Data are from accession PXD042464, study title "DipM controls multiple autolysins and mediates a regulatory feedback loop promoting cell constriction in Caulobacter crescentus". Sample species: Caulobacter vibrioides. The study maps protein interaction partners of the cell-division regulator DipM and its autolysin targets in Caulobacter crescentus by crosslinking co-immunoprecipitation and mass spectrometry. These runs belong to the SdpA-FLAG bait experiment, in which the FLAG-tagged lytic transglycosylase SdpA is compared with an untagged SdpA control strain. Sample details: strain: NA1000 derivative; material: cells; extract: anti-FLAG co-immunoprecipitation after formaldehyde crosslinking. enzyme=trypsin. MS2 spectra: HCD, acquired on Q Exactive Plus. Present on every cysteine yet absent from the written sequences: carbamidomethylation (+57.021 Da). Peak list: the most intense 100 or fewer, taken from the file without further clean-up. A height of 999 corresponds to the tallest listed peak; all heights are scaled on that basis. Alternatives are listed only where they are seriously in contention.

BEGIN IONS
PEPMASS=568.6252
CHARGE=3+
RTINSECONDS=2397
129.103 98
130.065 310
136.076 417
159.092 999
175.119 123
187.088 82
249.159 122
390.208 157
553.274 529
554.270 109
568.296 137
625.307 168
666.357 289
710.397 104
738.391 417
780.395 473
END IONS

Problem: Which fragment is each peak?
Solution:
m/z 175.119: y1 +R
m/z 390.208: y3 +NT
m/z 553.274: y4 +Y
m/z 666.357: y5 +L
m/z 780.395: y6 +N
m/z 625.307: b5
m/z 738.391: b6 +L
m/z 710.397: a6
m/z 136.076: Imm-Y
m/z 159.092: Imm-W

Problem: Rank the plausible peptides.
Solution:
* NQRPELWNLYNTR (0.99)

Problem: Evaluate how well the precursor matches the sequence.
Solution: The m/z calculates to 568.6253, so the error is -0.1 ppm.

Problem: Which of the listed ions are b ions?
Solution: b5 and b6.

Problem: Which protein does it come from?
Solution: Sulfate adenylyltransferase subunit 2 (cysD, Q9A881), residues 171 to 183.

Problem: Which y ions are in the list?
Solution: y1, y3, y4, y5 and y6.